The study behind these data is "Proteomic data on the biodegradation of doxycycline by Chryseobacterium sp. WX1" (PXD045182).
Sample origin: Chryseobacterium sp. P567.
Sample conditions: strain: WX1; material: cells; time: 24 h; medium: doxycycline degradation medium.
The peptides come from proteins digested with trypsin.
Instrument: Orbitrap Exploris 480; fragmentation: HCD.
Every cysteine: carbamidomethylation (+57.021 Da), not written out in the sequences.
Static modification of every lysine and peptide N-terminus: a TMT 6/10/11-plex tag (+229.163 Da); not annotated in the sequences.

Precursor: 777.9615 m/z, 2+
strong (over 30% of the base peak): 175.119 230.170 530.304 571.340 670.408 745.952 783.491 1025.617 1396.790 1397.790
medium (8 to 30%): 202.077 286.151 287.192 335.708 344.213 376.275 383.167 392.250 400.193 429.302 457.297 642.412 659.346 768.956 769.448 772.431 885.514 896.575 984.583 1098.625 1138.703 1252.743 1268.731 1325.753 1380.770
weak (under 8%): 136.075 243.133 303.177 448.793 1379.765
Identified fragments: [(175.119, "y1"), (303.177, "y2"), (530.304, "y4"), (659.346, "y5"), (772.431, "y6"), (885.514, "y7"), (984.583, "y8"), (1098.625, "y9"), (1268.731, "y11"), (287.192, "b1"), (344.213, "b2"), (457.297, "b3"), (571.340, "b4"), (670.408, "b5"), (783.491, "b6"), (896.575, "b7"), (1025.617, "b8"), (1138.703, "b9"), (1252.743, "b10"), (286.151, "y2-NH3"), (400.193, "y3-NH3"), (429.302, "a3"), (642.412, "a5"), (768.956, "precursor-H2O++"), (769.448, "precursor-NH3++"), (243.133, "LE internal"), (230.170, "cleaved tag")]
Best candidate: GGINVLLEINQR [0.99]
Mods: only the fixed ones
Molecular formula: C65[13C]4H120N19[15N]O20
Intensity explained: 67%
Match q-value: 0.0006
Measured neutral mass: 1553.908 Da